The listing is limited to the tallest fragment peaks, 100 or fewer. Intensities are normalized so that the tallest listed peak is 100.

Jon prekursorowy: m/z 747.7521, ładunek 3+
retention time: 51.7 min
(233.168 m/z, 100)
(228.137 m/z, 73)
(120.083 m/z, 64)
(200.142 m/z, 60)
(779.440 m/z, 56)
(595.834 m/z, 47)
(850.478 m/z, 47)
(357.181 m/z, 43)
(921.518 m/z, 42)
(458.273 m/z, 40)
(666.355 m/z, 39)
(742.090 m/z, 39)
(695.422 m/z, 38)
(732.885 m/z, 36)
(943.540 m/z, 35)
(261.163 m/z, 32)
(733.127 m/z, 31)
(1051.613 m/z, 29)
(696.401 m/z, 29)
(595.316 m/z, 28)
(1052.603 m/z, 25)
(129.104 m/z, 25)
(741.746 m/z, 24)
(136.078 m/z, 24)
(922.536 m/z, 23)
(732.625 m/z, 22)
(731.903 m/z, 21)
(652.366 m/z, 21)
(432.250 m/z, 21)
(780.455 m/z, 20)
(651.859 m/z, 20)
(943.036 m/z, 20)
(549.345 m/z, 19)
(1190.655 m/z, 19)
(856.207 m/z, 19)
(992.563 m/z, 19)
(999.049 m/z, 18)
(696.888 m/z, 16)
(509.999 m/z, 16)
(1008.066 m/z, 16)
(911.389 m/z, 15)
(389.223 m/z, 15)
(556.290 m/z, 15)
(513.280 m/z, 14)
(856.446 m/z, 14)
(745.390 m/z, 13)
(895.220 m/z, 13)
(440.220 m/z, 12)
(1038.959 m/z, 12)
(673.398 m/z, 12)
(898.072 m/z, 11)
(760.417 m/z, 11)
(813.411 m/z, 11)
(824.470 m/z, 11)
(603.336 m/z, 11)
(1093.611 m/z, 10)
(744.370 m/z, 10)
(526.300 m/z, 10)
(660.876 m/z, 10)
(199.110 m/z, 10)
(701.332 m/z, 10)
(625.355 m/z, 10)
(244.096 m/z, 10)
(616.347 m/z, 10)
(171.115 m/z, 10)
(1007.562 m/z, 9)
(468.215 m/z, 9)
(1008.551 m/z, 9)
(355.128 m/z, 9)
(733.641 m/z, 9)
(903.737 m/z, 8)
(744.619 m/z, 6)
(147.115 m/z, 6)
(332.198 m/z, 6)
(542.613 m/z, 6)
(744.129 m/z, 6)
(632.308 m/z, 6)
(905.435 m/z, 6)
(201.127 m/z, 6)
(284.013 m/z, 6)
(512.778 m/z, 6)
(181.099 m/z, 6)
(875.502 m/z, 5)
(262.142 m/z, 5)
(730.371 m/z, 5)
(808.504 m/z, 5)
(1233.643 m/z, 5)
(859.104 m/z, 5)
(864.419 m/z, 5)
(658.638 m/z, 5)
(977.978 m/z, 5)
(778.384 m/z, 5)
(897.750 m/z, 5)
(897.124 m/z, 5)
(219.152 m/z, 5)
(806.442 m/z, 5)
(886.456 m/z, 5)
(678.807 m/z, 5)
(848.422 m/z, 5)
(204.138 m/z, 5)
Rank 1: LNVLRVINEPTAAALAYGLDK
How sure: confident
PTMs: none
Formula: C101H169N27O30
Calculated mass: 2240.2529 Da
Precursor mass error: -8.2 ppm
Share of listed intensity explained: 35%
Backbone bonds with an ion: 12 of 20
Peak assignments:
y1-H2O+ 129.104
Y immonium 136.078
y1+ 147.115
a2+ 200.142
b2+ 228.137
y2+ 262.142
int INE 357.181
y4+ 432.250
y5+ 595.316
y12++ 595.834
y6+ 666.355
b13++ 696.401
prec-NH3+++ 742.090
y7+ 779.440
y8+ 850.478
y9+ 921.518
y10+ 992.563
y11+ 1093.611
y12+ 1190.655

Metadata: The sample was sourced from Homo sapiens. Acquired with HCD fragmentation.